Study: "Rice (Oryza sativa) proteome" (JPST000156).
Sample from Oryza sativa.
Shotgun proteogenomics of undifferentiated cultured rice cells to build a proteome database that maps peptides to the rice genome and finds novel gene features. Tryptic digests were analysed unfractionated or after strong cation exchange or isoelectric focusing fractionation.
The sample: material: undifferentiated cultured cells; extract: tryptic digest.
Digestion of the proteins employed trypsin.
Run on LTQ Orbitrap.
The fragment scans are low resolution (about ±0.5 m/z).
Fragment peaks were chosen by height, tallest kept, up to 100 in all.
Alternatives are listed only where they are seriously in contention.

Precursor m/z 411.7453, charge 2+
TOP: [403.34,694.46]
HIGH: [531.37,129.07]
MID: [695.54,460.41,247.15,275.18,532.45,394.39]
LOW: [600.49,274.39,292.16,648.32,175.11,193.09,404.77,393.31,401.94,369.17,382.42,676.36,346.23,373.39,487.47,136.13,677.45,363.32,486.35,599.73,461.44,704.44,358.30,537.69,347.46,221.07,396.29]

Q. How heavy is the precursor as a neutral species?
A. In daltons, 821.476, from (m/z − 1.00728) × 2.

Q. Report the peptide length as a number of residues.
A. It contains 7 residues.

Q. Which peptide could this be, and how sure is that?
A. KYASVVR (0.99)

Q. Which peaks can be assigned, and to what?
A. y1 175.11, y4 460.41, y5 531.37, y6 694.46, b2 292.16, b6 648.32, y6-H2O 676.36, b2-NH3 275.18, b3-NH3 346.23, y4 iso1 461.44, y6 iso1 695.54

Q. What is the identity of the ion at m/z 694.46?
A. Peak m/z 694.46 -> y6: the last 6 residues (YASVVR), charge 1+.

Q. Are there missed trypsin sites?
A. Yes, 1: after K1.